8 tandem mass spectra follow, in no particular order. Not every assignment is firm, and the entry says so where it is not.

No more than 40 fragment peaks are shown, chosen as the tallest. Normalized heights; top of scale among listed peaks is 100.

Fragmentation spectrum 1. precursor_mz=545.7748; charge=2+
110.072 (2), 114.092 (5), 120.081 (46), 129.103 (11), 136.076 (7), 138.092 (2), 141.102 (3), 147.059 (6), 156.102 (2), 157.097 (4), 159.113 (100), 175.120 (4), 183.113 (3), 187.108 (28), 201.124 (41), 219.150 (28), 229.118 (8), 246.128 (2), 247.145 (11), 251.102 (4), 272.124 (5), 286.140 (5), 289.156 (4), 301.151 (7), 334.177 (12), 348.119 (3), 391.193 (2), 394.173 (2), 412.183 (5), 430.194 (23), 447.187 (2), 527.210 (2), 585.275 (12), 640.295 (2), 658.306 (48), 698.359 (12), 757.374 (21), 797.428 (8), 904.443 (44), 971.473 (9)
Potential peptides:
1. SVFVLDEN(-17.03)GK - 75%
Peak identities: 120.081: imm F; 129.103: y1-H2O; 159.113: a2; 187.108: b2; 201.124: internal LD-CO; 219.150: internal VF-CO; 229.118: internal LD; 247.145: internal VF; 301.151: y3; 334.177: b3; 412.183: y4-H2O; 430.194: y4; 527.210: y5-H2O; 640.295: y6-H2O; 658.306: y6; 757.374: y7; 904.443: y8

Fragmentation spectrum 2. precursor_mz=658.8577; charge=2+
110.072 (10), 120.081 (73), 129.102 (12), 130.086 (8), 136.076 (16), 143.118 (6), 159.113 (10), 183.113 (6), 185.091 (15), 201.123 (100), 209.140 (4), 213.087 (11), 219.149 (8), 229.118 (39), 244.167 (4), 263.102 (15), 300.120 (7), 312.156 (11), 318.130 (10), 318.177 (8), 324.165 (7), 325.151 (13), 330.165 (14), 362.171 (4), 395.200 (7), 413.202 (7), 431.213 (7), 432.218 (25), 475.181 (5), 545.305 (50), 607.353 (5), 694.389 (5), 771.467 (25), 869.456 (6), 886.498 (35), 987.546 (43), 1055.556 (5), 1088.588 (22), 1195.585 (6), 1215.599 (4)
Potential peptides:
1. DLTTDLIINE(+14.02)R - 80%
2. DLTTDLIINER(+14.02) - 5%
Protein: Large ribosomal subunit protein bL17 (rplQ, P20277)
Peak identities (first sequence): 201.123: a2; 229.118: b2; 300.120: internal TTD-H2O; 312.156: b3-H2O; 318.130: internal TTD; 318.177: y2; 330.165: b3; 413.202: b4-H2O; 431.213: b4; 432.218: y3; 545.305: y4; 771.467: y6; 886.498: y7; 987.546: y8; 1088.588: y9

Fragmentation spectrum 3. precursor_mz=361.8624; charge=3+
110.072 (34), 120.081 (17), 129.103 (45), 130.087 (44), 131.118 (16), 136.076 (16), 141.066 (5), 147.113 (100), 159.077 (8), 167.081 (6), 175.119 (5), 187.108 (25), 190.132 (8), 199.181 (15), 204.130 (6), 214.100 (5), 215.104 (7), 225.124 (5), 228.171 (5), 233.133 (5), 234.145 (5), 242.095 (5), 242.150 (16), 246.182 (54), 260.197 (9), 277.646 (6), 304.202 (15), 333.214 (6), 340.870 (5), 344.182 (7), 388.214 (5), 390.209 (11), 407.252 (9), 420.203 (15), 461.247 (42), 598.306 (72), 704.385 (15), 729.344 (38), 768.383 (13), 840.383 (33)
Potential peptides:
1. ILQMHANSR(+14.02) - 55%
Peak identities: 110.072: imm H; 199.181: a2; 390.209: y3; 420.203: y7-H2O++; 461.247: y4; 598.306: y5; 729.344: y6; 840.383: y7-NH3

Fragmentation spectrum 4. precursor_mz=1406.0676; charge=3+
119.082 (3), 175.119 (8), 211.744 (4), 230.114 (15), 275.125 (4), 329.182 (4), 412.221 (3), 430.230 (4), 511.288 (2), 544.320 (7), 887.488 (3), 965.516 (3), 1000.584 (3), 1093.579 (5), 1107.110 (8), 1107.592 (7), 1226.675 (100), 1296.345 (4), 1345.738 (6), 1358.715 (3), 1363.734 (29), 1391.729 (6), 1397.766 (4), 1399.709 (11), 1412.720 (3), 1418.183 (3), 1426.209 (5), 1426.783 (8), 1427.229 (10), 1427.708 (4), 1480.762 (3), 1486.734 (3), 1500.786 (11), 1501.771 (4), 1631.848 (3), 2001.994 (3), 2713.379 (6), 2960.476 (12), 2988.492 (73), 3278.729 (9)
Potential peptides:
1. TQVTVEYDENNKPVRIDAIVISTQHHPEITLEQIQR via the M+2 peak - 90%
Protein: S-adenosylmethionine synthase (metK, P54419)
Peak identities: 175.119: y1; 230.114: b2; 275.125: internal HH; 329.182: b3; 412.221: b4-H2O; 430.230: b4; 511.288: b5-H2O; 544.320: y4; 887.488: y7; 965.516: y16++; 1000.584: y8; 1093.579: b19++; 1107.110: y19++; 1226.675: y10; 1345.738: y11-H2O; 1363.734: y11; 1399.709: prec-NH3+++; 1426.209: b25++; 1500.786: y12; 2001.994: b17; 2988.492: b26; 3278.729: y28

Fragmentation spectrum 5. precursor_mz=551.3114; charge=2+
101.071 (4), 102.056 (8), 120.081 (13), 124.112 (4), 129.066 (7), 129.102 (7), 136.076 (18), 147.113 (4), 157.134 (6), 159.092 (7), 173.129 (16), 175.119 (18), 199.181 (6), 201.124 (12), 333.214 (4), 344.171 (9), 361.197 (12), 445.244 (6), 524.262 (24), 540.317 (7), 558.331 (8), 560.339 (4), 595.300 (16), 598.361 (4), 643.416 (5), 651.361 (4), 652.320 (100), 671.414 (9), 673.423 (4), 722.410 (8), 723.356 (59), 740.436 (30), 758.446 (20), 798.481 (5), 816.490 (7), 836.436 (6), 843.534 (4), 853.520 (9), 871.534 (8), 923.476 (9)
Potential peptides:
1. VAEELNLSVK - 75%
Peak identities: 102.056: imm E; 129.102: y1-H2O; 147.113: y1; 333.214: y3; 524.262: b5-H2O; 560.339: y5; 673.423: y6

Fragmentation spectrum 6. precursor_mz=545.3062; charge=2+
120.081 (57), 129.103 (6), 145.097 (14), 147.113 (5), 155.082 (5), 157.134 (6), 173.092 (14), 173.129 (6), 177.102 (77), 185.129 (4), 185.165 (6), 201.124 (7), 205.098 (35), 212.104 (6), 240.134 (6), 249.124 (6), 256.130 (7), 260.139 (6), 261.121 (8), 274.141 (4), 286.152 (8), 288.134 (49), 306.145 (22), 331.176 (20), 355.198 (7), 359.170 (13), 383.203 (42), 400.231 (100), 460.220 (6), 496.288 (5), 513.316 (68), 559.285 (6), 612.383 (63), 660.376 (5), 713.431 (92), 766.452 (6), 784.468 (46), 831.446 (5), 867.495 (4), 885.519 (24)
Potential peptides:
1. GFTATVIPNR(+14.02) - 85%
Protein: DNA-directed RNA polymerase subunit beta (rpoB, P37870)
Peak identities: 120.081: imm F; 145.097: internal TA-CO; 155.082: internal TA-H2O; 173.092: internal TA; 173.129: internal TV-CO; 177.102: a2; 201.124: internal TV; 205.098: b2; 212.104: internal PN; 249.124: internal FT; 256.130: internal TAT-H2O; 274.141: internal TAT; 286.152: y2-NH3; 288.134: b3-H2O; 306.145: b3; 359.170: b4-H2O; 383.203: y3-NH3; 400.231: y3; 460.220: b5-H2O; 496.288: y4-NH3; 513.316: y4; 559.285: b6-H2O; 612.383: y5; 713.431: y6; 766.452: y7-H2O; 784.468: y7; 885.519: y8

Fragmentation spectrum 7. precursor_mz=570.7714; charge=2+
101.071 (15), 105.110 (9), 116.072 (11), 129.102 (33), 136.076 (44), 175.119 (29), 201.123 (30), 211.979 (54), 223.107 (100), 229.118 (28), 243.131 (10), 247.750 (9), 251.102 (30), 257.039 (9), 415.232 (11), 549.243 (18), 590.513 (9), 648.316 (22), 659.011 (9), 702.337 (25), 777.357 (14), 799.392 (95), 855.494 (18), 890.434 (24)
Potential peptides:
1. SYLEVMNER - 99%
Protein: Uncharacterized protein YjlC (yjlC, O34633)
Peak identities: 136.076: imm Y; 175.119: y1; 201.123: internal EV-CO; 223.107: a2; 229.118: internal EV; 251.102: b2; 549.243: y4; 648.316: y5; 777.357: y6; 890.434: y7

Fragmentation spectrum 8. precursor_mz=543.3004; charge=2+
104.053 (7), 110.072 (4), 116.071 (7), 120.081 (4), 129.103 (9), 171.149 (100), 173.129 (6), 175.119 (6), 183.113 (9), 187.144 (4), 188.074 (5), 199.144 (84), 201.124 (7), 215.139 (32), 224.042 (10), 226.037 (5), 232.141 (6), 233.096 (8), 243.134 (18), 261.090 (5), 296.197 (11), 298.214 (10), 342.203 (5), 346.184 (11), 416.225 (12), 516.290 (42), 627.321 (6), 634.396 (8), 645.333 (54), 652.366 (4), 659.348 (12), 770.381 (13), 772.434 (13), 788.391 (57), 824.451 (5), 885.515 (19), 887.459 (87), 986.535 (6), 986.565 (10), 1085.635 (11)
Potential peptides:
1. VVVE(+14.02)EGINGR - 90%
Peak identities: 171.149: a2; 175.119: y1; 199.144: b2; 215.139: internal VE(+14.02)-CO; 232.141: y2; 243.134: internal VE(+14.02); 298.214: b3; 342.203: internal VVE(+14.02); 346.184: y3; 516.290: y5; 627.321: y6-H2O; 645.333: y6; 770.381: y7-H2O; 788.391: y7; 887.459: y8; 986.535: y9

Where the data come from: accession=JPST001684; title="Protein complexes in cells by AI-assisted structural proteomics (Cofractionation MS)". Source species: Bacillus subtilis subsp. subtilis str. 168. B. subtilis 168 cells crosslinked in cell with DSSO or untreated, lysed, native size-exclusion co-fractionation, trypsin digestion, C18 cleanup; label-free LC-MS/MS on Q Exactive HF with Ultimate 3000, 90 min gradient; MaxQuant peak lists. Protein digestion was performed with trypsin.